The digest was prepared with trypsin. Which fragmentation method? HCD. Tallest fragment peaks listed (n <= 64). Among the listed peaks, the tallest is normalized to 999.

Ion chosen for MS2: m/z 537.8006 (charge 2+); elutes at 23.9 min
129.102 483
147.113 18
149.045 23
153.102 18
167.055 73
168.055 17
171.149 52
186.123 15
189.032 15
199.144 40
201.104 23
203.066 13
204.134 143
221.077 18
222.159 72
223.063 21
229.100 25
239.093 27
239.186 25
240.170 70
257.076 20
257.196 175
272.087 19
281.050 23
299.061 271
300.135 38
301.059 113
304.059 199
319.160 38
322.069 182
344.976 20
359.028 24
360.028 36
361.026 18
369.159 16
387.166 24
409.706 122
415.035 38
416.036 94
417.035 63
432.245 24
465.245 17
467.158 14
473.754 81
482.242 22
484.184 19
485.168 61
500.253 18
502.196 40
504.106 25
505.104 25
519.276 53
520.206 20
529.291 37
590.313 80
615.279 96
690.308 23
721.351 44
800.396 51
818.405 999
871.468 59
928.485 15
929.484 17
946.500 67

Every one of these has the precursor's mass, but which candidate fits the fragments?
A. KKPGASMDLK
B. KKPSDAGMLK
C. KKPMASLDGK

C: KKPMASLDGK. How many b and y ions match? 8 for A, 8 for B and 14 for C.

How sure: almost certain, 99%
Fragment matches: 147.113 = y1, 204.134 = y2, 319.160 = y3, 432.245 = y4, 519.276 = y5, 590.313 = y6, 721.351 = y7, 818.405 = y8, 409.706 = y8++, 946.500 = y9, 473.754 = y9++, 257.196 = b2, 871.468 = b8, 928.485 = b9, 129.102 = y1-H2O, 186.123 = y2-H2O, 800.396 = y8-H2O, 465.245 = y9-NH3++, 239.186 = b2-H2O, 240.170 = b2-NH3, 529.291 = p-NH3++, 201.104 = int(PM-CO), 229.100 = int(PM), 300.135 = int(PMA), 387.166 = int(PMAS), 500.253 = int(PMASL), 615.279 = int(PMASLD), 929.484 = b9 isotope